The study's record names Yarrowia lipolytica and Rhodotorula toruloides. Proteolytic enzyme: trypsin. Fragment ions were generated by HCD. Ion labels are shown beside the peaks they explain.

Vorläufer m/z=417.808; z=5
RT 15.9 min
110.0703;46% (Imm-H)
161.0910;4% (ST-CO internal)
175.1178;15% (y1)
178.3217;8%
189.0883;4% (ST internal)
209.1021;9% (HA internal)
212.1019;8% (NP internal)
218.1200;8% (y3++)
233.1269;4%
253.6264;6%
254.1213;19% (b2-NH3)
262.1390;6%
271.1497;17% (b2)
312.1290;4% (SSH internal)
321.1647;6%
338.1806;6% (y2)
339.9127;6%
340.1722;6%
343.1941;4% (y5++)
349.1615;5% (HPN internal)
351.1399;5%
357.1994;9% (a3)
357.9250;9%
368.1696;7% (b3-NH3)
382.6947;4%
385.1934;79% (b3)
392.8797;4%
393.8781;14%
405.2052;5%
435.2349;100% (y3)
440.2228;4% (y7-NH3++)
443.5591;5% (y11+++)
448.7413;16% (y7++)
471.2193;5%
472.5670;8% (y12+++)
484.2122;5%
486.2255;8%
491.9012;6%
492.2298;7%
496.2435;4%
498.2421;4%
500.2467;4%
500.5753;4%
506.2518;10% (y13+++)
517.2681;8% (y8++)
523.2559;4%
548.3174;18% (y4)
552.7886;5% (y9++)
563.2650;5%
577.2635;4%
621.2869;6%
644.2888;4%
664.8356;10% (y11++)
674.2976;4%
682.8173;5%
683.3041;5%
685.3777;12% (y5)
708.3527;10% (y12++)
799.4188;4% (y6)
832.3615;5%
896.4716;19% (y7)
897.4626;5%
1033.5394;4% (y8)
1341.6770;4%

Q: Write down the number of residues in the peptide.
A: A total of 18 residues.

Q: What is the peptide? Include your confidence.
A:
* NRNPSTSSHAHPNHLPYR (99%)

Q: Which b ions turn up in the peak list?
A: b2 and b3.

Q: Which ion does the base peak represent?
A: The ion y3 gives the peak at m/z 435.2349; it corresponds to the last 3 residues (PYR), charge 1+.

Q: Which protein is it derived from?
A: Uncharacterized protein (AAT19DRAFT_9835, A0A2T0A142, Rhodotorula toruloides), residues 203 to 220; the same sequence is also encoded elsewhere (other genes: 1).

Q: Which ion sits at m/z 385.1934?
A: The peak at m/z 385.1934 is assigned to b3, which represents the first 3 residues (NRN), charge 1+.